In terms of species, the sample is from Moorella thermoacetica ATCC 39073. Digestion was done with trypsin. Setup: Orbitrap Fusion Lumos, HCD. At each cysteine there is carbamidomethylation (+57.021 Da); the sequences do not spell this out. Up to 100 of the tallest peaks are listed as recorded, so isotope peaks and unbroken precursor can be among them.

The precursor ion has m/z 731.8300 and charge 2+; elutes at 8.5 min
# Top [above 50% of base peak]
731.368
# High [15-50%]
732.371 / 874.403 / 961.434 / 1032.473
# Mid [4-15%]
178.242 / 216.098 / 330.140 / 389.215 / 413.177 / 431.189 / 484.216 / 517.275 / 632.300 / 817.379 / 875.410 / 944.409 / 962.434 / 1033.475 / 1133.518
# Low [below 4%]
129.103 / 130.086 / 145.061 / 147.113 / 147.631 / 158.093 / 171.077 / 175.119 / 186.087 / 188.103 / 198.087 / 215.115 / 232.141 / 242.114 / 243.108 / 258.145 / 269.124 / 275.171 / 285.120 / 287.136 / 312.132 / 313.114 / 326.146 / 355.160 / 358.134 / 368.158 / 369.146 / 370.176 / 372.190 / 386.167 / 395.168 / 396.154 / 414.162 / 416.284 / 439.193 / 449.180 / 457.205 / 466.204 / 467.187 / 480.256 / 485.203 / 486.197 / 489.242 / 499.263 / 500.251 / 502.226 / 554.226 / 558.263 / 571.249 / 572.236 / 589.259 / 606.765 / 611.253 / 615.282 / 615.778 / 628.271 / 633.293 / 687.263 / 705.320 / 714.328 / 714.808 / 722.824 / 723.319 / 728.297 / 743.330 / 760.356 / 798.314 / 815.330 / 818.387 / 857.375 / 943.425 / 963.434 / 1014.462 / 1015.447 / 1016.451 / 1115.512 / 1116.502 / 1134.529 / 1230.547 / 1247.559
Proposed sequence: SGANTASGGQDQNQK (confidence 99%)
Molecular formula: C55H91N21O26
Calculated mass: 1461.6444 Da
Precursor error: +0.7 ppm
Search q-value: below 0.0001
Residues whose order the peaks leave open: S1-G2
Labelled peaks: 147.113 (y1) | 275.171 (y2) | 389.215 (y3) | 517.275 (y4) | 632.300 (y5) | 760.356 (y6) | 817.379 (y7) | 874.403 (y8) | 961.434 (y9) | 1032.473 (y10) | 1133.518 (y11) | 1247.559 (y12) | 145.061 (b2) | 216.098 (b3) | 330.140 (b4) | 431.189 (b5) | 502.226 (b6) | 589.259 (b7) | 129.103 (y1-H2O) | 130.086 (y1-NH3) | 258.145 (y2-NH3) | 372.190 (y3-NH3) | 499.263 (y4-H2O) | 500.251 (y4-NH3) | 743.330 (y6-NH3) | 857.375 (y8-NH3) | 943.425 (y9-H2O) | 944.409 (y9-NH3) | 1014.462 (y10-H2O) | 1015.447 (y10-NH3) | 1115.512 (y11-H2O) | 558.263 (y11-H2O++) | 1230.547 (y12-NH3) | 198.087 (b3-H2O) | 312.132 (b4-H2O) | 313.114 (b4-NH3) | 413.177 (b5-H2O) | 414.162 (b5-NH3) | 484.216 (b6-H2O) | 485.203 (b6-NH3) | 571.249 (b7-H2O) | 572.236 (b7-NH3) | 628.271 (b8-H2O) | 188.103 (a3) | 722.824 (parent-H2O++) | 158.093 (internal AN-CO) | 186.087 (internal AN) | 215.115 (internal QN-CO) | 243.108 (internal QN) | 269.124 (internal ANT-H2O) | 287.136 (internal ANT) | 358.134 (internal DQN) | 486.197 (internal QDQN) | 723.319 (parent-H2O++ M+1) | 818.387 (y7 M+1) | 875.410 (y8 M+1) | 962.434 (y9 M+1) | 963.434 (y9 M+2) | 1016.451 (y10-NH3 M+1) | 1033.475 (y10 M+1) | 1134.529 (y11 M+1)